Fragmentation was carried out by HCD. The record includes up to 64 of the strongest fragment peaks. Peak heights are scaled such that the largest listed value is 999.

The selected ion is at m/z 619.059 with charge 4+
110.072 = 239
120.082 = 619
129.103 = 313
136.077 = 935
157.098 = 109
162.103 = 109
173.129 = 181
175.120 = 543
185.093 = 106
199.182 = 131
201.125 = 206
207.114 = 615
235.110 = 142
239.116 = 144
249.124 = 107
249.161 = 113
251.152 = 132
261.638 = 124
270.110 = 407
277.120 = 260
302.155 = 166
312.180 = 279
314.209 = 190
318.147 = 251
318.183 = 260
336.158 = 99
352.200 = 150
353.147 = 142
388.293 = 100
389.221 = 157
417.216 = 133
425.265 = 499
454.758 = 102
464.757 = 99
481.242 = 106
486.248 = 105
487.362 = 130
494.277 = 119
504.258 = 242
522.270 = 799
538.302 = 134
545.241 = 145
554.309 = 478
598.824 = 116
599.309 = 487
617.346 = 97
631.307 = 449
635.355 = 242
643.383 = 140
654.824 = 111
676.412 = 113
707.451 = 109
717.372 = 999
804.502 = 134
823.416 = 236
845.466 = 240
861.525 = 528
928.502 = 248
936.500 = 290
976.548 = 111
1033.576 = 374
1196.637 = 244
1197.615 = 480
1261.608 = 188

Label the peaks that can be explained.
y1 (175.120); y2 (312.180); y3 (425.265); y4 (554.309); y5 (717.372); y6 (845.466); y10 (1261.608); y10++ (631.307); b2 (185.093); b5 (522.270); b5++ (261.638); b6 (635.355); b6++ (318.183); b8 (823.416); b9 (936.500); y7-CH4SO (928.502); y10-CH4SO (1197.615); y10-CH4SO++ (599.309); b5-H2O (504.258); b6-H2O (617.346); a2 (157.098); a5 (494.277); int. VT-CO (173.129); int. VT (201.125); int. TH (239.116); int. FE-CO (249.124); int. HL (251.152); int. PGD (270.110); int. FE (277.120); int. LMG (302.155); int. THL (352.200); int. PGDM[Oxidation]K (545.241); imm(H) (110.072); imm(F) (120.082); imm(Y) (136.077)

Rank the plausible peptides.
PSVTHLMGLFEPGDM[Oxidation]KYEIHR 99%

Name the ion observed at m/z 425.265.
That peak, m/z 425.265, is y3: the last 3 residues (IHR), charge 1+.